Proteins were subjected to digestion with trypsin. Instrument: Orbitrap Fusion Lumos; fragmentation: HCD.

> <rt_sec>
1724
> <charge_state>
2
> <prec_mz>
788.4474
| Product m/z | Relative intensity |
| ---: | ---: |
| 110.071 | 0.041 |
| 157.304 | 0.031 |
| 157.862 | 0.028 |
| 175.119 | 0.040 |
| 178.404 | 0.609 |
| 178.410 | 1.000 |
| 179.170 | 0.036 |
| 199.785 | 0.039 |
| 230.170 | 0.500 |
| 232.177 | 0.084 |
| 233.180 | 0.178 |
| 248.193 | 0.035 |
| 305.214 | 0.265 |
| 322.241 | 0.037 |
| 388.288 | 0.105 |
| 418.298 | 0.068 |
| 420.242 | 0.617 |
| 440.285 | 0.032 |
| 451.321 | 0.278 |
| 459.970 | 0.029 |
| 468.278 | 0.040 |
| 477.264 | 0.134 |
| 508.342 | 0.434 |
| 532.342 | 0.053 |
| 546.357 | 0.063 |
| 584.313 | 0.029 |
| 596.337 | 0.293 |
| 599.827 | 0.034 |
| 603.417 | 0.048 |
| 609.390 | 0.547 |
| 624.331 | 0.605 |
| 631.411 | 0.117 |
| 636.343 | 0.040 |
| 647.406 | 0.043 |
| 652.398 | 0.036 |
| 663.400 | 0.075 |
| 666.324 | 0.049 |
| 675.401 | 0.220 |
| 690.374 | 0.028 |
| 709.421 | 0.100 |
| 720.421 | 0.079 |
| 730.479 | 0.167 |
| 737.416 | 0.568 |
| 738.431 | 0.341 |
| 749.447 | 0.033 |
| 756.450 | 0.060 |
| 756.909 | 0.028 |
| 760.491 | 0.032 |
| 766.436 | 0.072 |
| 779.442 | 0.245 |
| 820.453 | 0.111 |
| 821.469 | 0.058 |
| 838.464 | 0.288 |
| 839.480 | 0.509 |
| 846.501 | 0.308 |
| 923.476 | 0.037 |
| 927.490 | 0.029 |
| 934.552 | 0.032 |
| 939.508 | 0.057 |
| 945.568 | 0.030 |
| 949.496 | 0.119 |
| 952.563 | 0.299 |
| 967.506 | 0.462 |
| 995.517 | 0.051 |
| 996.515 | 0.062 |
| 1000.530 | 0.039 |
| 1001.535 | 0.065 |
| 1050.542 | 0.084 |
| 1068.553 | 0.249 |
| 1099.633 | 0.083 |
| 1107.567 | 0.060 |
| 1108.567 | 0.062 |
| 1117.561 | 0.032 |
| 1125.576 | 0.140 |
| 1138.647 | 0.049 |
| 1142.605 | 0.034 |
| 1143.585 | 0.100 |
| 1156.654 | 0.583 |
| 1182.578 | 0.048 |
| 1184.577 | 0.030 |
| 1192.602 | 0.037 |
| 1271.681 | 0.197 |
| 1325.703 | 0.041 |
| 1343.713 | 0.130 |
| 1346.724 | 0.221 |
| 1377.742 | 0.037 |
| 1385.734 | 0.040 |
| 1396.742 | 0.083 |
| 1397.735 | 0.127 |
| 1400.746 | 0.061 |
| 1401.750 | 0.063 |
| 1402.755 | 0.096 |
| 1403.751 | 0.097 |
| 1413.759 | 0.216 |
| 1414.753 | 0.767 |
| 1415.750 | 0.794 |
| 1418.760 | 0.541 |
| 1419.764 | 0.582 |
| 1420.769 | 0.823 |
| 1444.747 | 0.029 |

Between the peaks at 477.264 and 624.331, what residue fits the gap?
It works out to 147.067, which fits phenylalanine (F) (residue mass 147.068).

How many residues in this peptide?
Number of residues: 9.

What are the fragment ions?
451.321 = y1, 508.342 = y2, 609.390 = y3, 738.431 = y4, 839.480 = y5, 952.563 = y6, 1099.633 = y7, 1156.654 = y8, 420.242 = b1, 477.264 = b2, 624.331 = b3, 737.416 = b4, 838.464 = b5, 967.506 = b6, 1068.553 = b7, 1125.576 = b8, 720.421 = y4-H2O, 821.469 = y5-H2O, 934.552 = y6-H2O, 1138.647 = y8-H2O, 820.453 = b5-H2O, 949.496 = b6-H2O, 1050.542 = b7-H2O, 1107.567 = b8-H2O, 596.337 = a3, 709.421 = a4, 939.508 = a6, 779.442 = precursor-H2O 2+, 305.214 = whole tag, 1108.567 = b8-H2O isotope

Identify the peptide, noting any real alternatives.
{"[TMTpro]-DGFLTETGK[TMTpro]": "99%"}

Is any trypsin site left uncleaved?
No, none.

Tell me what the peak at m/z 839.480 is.
m/z 839.480 represents y5, namely the last 5 residues (TETGK), charge 1+.

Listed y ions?
y1, y2, y3, y4, y5, y6, y7 and y8.

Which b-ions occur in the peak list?
b1, b2, b3, b4, b5, b6, b7 and b8.